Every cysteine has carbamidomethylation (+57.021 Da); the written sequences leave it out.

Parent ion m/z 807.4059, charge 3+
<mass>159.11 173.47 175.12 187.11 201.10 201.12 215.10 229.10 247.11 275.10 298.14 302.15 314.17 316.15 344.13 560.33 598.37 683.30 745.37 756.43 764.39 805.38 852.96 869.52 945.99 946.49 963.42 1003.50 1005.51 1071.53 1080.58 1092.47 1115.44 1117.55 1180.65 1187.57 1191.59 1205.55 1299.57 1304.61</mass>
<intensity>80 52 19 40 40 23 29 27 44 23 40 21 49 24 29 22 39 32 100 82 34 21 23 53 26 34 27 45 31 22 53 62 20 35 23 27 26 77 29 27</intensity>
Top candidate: SVPMDGEYGLHDIHIGTPAVVGR 45%; else SVPMDGEYGLHDLHIGTPAVVGR 45%
Fragment assignments, taking the likeliest candidate: a2 at 159.11, y1 at 175.12, b2 at 187.11, internal PMD at 344.13, y11++ at 560.33, y6 at 598.37, y21+++ at 745.37, y8 at 756.43, y16++ at 852.96, y9 at 869.52, y18++ at 945.99, y18++ isotope at 946.49, y19++ at 1003.50, y21++ at 1117.55

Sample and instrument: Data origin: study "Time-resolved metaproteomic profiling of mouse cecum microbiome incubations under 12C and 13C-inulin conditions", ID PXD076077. Digestion was done with trypsin. Spectra were acquired by HCD fragmentation; the instrument was Orbitrap Fusion.